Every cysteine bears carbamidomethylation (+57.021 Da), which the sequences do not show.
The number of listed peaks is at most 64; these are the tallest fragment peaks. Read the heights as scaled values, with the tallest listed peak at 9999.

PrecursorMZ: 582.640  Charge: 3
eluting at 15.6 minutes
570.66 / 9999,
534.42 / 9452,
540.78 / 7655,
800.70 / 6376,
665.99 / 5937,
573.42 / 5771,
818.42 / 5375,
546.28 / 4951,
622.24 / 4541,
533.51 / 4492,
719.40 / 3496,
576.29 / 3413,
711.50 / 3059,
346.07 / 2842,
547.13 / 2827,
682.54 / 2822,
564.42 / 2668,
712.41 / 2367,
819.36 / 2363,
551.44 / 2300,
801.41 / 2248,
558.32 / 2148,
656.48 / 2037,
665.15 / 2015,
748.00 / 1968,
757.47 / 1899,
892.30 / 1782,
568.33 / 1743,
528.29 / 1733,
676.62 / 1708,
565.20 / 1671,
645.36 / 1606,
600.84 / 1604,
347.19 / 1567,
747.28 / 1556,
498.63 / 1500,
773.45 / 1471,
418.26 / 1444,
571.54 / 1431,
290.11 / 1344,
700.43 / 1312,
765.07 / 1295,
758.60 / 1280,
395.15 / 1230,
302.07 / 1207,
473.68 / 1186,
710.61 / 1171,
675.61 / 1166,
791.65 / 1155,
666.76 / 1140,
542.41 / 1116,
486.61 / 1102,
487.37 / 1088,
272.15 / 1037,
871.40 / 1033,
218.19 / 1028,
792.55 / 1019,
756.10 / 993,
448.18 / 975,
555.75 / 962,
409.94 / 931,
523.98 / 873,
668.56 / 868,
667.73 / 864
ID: KQVGSGVTTDQVQAEAK - very strong, 99%
Modified residues: none; Molecular formula: C72H124N22O28; Matched intensity: 19%; Order not fixed by the main ion series: K1-T8, T9-D10
Interpreted peaks: 218.19: y(2)+ | 418.26: y(4)+ | 528.29: y(5)-H2O+ | 546.28: y(5)+ | 551.44: b(11)++ | 600.84: b(12)++ | 645.36: y(6)+ | 665.15: b(13)++ | 700.43: b(14)++ | 757.47: b(8)+ | 765.07: b(15)++ | 773.45: y(7)+ | 800.70: b(16)++

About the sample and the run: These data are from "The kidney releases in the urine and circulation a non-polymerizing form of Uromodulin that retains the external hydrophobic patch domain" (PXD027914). Species: Homo sapiens. Sample conditions: method: Orbitrap Fusion Lumos, trypsin digest, CID. Enzyme used for proteolysis: trypsin. Ion dissociation was performed by CID. Fragment masses are of low resolution, good to about 0.5 m/z.